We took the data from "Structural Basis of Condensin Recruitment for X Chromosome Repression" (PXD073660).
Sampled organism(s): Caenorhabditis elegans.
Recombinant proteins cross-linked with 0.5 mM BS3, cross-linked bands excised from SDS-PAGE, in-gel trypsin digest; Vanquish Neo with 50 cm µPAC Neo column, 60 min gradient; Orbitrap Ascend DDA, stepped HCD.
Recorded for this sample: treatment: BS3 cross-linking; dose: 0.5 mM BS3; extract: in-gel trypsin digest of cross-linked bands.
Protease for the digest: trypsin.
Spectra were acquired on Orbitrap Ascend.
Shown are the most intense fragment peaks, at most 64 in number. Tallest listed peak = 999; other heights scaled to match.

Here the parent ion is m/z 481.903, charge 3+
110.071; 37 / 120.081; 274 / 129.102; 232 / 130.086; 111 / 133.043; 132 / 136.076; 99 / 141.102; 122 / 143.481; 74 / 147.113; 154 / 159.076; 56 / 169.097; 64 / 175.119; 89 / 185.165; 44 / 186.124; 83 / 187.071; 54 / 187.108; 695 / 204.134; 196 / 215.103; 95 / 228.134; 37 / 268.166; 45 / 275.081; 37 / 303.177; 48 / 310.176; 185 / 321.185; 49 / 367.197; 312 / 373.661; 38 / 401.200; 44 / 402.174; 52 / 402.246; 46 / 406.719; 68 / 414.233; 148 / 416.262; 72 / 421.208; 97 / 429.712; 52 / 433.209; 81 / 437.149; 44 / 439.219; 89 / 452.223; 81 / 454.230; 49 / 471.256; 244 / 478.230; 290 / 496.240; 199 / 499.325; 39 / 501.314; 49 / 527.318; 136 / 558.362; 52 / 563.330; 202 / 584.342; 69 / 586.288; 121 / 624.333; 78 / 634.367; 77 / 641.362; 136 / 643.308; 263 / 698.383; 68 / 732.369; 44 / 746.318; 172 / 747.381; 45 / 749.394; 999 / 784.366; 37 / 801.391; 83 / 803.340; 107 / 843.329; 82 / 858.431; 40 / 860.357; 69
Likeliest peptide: [+57.0215]-KVGELNC[+57.0215]FEYK - 0.50; alternatively K[+57.0215]VGELNC[+57.0215]FEYK - 0.20
The peaks do not settle the modification site.
Neutral mass: 1442.687 Da
Fragment matches for the first candidate: 120.081 is imm(F), 471.256 is b4+, 129.102 is y1-H2O+, 310.176 is y2+, 746.318 is y5+, 147.113 is y1+, 133.043 is imm(C(cam)), 586.288 is y4+, 130.086 is y1-NH3+, 136.076 is imm(Y), 421.208 is y3-H2O+, 439.219 is y3+, 186.124 is b1+, 843.329 is y6-NH3+, 860.357 is y6+, 584.342 is b5+, 698.383 is b6+, 429.712 is b7++, 454.230 is b4-NH3+, 268.166 is b2-NH3+, 437.149 is C[+57.0215]FE internal, 373.661 is y5++